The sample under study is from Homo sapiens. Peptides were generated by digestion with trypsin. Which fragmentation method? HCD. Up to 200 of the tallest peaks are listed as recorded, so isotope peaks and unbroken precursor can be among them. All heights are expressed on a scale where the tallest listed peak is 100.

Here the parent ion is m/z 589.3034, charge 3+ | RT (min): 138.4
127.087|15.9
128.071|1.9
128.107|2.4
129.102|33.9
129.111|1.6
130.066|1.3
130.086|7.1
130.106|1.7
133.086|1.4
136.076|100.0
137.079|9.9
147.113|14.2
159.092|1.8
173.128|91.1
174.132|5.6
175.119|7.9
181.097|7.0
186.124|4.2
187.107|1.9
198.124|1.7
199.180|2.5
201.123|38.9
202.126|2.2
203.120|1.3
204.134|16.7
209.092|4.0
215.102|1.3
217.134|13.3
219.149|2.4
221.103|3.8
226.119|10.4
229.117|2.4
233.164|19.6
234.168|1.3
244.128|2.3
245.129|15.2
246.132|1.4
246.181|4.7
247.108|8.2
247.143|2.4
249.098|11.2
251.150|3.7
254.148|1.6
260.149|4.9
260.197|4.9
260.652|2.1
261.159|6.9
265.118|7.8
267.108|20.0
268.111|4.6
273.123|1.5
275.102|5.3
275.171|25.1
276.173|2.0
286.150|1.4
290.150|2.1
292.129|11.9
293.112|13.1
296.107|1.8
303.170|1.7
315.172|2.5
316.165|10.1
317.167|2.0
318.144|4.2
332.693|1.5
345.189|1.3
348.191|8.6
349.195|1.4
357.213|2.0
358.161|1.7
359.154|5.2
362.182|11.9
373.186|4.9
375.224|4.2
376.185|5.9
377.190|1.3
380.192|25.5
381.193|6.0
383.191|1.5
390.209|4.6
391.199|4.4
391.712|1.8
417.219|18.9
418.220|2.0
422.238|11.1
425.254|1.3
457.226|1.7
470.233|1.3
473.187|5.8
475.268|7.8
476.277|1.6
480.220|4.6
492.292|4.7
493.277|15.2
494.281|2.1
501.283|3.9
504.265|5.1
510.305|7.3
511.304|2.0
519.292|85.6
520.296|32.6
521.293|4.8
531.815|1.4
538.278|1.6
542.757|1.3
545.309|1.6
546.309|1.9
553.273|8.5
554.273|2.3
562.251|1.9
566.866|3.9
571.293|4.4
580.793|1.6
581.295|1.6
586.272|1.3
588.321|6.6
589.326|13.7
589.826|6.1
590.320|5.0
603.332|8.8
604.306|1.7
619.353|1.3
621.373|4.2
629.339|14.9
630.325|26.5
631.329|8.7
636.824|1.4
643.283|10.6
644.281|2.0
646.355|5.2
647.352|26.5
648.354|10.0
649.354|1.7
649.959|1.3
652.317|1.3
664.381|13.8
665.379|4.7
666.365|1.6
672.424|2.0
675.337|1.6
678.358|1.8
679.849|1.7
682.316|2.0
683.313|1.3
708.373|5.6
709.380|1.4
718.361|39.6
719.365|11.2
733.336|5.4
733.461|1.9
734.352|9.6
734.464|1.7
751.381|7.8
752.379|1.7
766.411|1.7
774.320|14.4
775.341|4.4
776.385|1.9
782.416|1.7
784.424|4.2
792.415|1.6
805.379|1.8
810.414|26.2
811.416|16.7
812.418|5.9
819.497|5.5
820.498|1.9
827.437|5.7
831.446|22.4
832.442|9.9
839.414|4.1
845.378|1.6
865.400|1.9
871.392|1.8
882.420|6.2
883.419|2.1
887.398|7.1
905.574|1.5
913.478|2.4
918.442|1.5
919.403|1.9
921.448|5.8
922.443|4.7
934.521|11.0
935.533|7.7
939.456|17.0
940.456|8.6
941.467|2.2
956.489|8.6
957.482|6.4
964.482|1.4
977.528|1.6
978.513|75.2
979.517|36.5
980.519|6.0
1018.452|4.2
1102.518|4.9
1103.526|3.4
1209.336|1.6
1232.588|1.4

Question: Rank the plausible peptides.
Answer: {"EHLLK(carb)YEYQPFAGK": "almost certain"}

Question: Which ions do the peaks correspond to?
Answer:
  129.102 y1-H2O
  130.086 y1-NH3
  136.076 imm Y
  137.079 imm Y 13C
  147.113 y1
  186.124 y2-H2O
  187.107 y2-NH3
  204.134 y2
  247.143 b4(2+)
  249.098 b2-H2O
  260.149 y5(2+)
  260.652 y5(2+) 13C
  267.108 b2
  268.111 b2 13C
  275.171 y3
  276.173 y3 13C
  316.165 int PFA
  317.167 int PFA 13C
  332.693 b5(2+)
  362.182 b3-H2O
  373.186 int QPF
  380.192 b3
  381.193 b3 13C
  422.238 y4
  470.233 y8(2+)
  475.268 b4-H2O
  493.277 b4
  494.281 b4 13C
  519.292 y5
  520.296 y5 13C
  542.757 y9-H2O(2+)
  630.325 y6-NH3
  631.329 y6-NH3 13C
  647.352 y6
  648.354 y6 13C
  649.354 y6 13C2
  664.381 b5
  665.379 b5 13C
  810.414 y7
  811.416 y7 13C
  812.418 y7 13C2
  827.437 b6
  921.448 y8-H2O
  939.456 y8
  940.456 y8 13C
  941.467 y8 13C2
  956.489 b7
  1102.518 y9
  1103.526 y9 13C
Probable co-eluting peptide: TVFIDVEEVK, charge 2, m/z 589.82; its peaks: b2 201.123, y2 246.181, b3 348.191, y3 375.224, y4 504.265, y5 603.332, y6 718.361, y7 831.446, y8 978.513